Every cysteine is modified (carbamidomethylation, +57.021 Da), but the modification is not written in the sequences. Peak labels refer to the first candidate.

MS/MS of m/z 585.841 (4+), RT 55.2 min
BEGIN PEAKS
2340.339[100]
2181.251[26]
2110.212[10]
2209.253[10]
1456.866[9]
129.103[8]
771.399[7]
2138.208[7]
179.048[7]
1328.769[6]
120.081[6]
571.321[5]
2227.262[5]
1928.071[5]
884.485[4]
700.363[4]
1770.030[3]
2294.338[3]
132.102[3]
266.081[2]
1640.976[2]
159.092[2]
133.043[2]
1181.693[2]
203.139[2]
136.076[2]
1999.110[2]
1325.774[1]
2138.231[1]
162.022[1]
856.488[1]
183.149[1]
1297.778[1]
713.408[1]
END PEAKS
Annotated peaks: 120.081 = b2-NH3²⁺, 132.102 = y1, 203.139 = y2, 571.321 = b5, 700.363 = b6, 713.408 = b18³⁺, 771.399 = b7, 856.488 = a8, 884.485 = b8, 1181.693 = y10, 1328.769 = y11, 1456.866 = y12, 1640.976 = y14, 1770.030 = y15, 1928.071 = b16, 2110.212 = a18, 2138.208 = b18, 2181.251 = a19, 2209.253 = b19, 2340.339 = p
Matches:
1. VRSLDEAIKFINQREKPLAL	90%
Modified residues: none
Formula: C105H178N30O30
Monoisotopic mass: 2339.3325 Da
Protein: Aldehyde dehydrogenase, dimeric NADP-preferring (Aldh3a1, P47739)
Organism: Mus musculus
Neutral mass: 2339.335 Da
Residues the ladder does not order: V1-D5, I11-K16, P17-L18

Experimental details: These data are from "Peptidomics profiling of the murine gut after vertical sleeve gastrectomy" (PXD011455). Sample: Mus musculus. Sample details: extract: 80% acetonitrile supernatant, HLB solid phase extraction, reduced and alkylated peptides. Enzyme field: none; sample not digested. Which instrument? Q Exactive.